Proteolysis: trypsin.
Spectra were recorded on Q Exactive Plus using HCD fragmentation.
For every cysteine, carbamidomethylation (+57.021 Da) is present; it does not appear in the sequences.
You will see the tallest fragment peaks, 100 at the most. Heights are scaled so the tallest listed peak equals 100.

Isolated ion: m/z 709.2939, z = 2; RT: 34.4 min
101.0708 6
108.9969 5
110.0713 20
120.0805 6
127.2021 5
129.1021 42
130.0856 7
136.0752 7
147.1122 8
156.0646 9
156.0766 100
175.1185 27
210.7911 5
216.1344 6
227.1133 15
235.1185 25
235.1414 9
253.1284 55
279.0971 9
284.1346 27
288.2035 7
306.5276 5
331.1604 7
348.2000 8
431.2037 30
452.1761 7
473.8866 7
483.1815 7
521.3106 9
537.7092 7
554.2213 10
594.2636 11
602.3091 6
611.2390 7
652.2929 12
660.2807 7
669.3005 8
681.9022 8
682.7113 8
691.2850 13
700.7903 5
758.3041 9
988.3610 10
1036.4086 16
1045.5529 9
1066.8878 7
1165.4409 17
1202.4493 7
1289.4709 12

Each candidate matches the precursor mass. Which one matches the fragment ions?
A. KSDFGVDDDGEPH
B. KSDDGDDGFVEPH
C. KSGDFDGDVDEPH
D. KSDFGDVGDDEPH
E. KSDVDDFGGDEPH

Option: E; peptide: KSDVDDFGGDEPH. b and y ions that find a matching peak: 8 for A, 7 for B, 6 for C, 7 for D and 12 for E.

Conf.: confident, 99%
Peak identities:
  156.08 y1
  253.13 y2
  554.22 y5
  611.24 y6
  758.30 y7
  988.36 y9
  1202.45 y11
  1289.47 y12
  216.13 b2
  331.16 b3
  660.28 b6
  1036.41 b10
  235.12 y2-H2O
  700.79 p-NH3++
  110.07 imm(H)
  120.08 imm(F)